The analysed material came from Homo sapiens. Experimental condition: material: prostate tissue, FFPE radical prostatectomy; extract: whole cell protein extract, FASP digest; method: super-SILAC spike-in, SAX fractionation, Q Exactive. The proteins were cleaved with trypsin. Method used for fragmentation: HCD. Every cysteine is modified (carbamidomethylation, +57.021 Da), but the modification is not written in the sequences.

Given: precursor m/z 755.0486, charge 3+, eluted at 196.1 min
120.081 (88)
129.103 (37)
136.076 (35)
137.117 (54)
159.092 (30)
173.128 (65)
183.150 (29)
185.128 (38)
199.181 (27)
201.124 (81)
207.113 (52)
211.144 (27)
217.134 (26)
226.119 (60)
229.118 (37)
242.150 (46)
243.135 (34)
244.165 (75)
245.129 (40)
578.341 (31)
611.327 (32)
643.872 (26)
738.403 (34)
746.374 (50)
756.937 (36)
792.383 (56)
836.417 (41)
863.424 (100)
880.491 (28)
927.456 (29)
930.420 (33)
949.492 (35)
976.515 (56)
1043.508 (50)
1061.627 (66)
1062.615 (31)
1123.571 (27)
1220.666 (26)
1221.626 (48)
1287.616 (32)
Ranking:
* GN[+0.9840]GALSNISDLPFLAENSAFPK [0.80]
* GNGALSN[+0.9840]ISDLPFLAENSAFPK [0.05]
Protein: Ligand-dependent corepressor (LCOR, Q96JN0)
Protein positions: 211-232
Taxon: Homo sapiens
Precursor neutral mass: 2262.124 Da
Peak annotations, taking the likeliest candidate:
120.081 (88) [imm F]
129.103 (37) [y1-H2O]
136.076 (35) [?]
137.117 (54) [?]
159.092 (30) [?]
173.128 (65) [?]
183.150 (29) [?]
185.128 (38) [?]
199.181 (27) [?]
201.124 (81) [?]
207.113 (52) [?]
211.144 (27) [?]
217.134 (26) [?]
226.119 (60) [?]
229.118 (37) [?]
242.150 (46) [internal GAL]
243.135 (34) [?]
244.165 (75) [y2]
245.129 (40) [?]
578.341 (31) [?]
611.327 (32) [?]
643.872 (26) [?]
738.403 (34) [?]
746.374 (50) [?]
756.937 (36) [?]
792.383 (56) [y7]
836.417 (41) [?]
863.424 (100) [y8]
880.491 (28) [?]
927.456 (29) [?]
930.420 (33) [b10]
949.492 (35) [?]
976.515 (56) [y9]
1043.508 (50) [b11]
1061.627 (66) [?]
1062.615 (31) [?]
1123.571 (27) [y10]
1220.666 (26) [?]
1221.626 (48) [?]
1287.616 (32) [b13]